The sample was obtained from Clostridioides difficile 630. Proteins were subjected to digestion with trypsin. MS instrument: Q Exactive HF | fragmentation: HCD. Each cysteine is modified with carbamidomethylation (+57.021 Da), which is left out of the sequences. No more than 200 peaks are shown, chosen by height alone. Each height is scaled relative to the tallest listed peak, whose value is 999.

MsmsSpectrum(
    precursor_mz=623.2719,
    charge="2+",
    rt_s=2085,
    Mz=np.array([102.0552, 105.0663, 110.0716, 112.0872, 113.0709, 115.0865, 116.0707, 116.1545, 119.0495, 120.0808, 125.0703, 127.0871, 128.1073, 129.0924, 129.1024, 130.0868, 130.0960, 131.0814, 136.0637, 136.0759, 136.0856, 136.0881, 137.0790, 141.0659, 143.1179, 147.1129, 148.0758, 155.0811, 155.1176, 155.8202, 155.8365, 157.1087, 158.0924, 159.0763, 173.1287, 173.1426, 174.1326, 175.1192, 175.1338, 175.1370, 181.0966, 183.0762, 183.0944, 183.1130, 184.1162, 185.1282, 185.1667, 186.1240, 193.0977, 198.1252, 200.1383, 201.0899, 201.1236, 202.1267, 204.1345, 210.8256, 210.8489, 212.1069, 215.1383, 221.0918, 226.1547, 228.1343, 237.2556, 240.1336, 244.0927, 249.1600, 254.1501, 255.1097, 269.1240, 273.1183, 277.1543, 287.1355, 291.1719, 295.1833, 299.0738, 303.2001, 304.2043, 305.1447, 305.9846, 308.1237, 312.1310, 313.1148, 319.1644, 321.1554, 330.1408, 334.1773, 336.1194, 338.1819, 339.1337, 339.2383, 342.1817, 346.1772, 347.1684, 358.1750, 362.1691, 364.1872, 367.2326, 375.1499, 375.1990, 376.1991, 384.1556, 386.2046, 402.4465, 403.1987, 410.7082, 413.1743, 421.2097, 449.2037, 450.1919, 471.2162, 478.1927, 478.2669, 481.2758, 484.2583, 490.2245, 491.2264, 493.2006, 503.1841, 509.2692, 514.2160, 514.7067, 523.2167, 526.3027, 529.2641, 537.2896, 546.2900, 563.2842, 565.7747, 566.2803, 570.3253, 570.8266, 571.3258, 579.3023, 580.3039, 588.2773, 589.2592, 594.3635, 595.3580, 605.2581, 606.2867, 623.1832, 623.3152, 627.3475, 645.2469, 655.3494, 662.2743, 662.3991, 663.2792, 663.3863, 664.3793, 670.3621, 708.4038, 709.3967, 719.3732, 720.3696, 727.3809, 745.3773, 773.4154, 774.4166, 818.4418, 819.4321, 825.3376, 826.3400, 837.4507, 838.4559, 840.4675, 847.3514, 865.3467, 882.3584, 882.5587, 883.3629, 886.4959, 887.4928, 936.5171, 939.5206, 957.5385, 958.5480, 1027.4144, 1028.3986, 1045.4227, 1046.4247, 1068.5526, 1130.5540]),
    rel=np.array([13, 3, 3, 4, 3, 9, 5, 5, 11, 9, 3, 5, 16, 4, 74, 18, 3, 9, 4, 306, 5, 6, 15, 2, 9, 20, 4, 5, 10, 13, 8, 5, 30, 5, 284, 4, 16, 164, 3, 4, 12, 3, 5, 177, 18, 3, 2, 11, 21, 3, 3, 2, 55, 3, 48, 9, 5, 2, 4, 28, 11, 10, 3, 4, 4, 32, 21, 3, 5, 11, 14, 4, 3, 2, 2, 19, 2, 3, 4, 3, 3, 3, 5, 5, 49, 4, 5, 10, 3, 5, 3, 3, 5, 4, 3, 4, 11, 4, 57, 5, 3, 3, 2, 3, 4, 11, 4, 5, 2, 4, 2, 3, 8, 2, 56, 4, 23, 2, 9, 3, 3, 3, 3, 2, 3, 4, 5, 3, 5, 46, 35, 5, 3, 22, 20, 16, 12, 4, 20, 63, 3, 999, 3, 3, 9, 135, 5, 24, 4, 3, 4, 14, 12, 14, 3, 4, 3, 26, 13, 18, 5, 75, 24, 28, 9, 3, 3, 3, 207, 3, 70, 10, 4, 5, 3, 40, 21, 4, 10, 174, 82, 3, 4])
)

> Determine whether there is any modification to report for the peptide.
No.

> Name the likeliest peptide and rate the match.
1. SIYGYGDDAER, very high

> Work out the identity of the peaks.
102.0552,imm. E
112.0872,imm. R-NH3
136.0759,imm. Y
137.0790,imm. Y M+1
157.1087,y1-H2O
158.0924,y1-NH3
173.1287,a2
174.1326,a2 M+1
175.1192,y1
175.1338,a2 M+2
175.1370,a2 M+2
183.1130,b2-H2O
184.1162,b2-H2O M+1
193.0977,int YG-CO
201.1236,b2
202.1267,b2 M+1
221.0918,int YG
249.1600,int IY-CO
277.1543,int IY
287.1355,y2-NH3
334.1773,int IYG
336.1194,int YGD
346.1772,b3-H2O
358.1750,y3-NH3
364.1872,b3
375.1990,y3
376.1991,y3 M+1
384.1556,int YGY
403.1987,b4-H2O
413.1743,y7++
421.2097,b4
490.2245,y4
491.2264,y4 M+1
514.7067,y9-NH3++
523.2167,y9++
605.2581,y5
645.2469,y6-NH3
662.2743,y6
663.2792,y6 M+1
825.3376,y7
826.3400,y7 M+1
882.3584,y8
883.3629,y8 M+1
1027.4144,y9-H2O
1028.3986,y9-NH3
1045.4227,y9
1046.4247,y9 M+1